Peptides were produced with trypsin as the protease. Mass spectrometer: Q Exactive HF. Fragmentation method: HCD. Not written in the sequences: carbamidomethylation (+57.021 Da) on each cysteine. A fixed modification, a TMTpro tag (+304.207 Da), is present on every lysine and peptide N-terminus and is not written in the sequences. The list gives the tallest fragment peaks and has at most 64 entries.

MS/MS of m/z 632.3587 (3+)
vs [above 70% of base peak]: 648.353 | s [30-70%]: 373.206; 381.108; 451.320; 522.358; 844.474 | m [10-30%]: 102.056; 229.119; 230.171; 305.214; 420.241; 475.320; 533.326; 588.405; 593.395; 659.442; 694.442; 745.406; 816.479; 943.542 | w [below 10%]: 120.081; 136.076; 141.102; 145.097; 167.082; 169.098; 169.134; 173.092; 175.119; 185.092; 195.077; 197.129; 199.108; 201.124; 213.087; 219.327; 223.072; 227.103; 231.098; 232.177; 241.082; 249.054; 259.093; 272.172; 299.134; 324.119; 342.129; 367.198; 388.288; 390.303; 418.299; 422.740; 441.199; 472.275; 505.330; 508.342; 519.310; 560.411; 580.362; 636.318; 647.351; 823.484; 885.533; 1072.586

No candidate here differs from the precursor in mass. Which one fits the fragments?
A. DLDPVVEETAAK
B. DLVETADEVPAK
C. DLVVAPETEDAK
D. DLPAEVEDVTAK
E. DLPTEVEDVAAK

Answer: A

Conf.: very high
Peak labels: y1 451.32 | y2 522.36 | y3 593.40 | y4 694.44 | y5 823.48 | b1 420.24 | b2 533.33 | b3 648.35 | b4 745.41 | b5 844.47 | b6 943.54 | b7 1072.59 | a2 505.33 | a5 816.48 | TA-CO internal 145.10 | PV-CO internal 169.13 | TA internal 173.09 | DP-CO internal 185.09 | PV internal 197.13 | LD-CO internal 201.12 | DP internal 213.09 | LD internal 229.12 | ET internal 231.10 | EE-H2O internal 241.08 | EE internal 259.09 | immonium E 102.06 | whole tag 305.21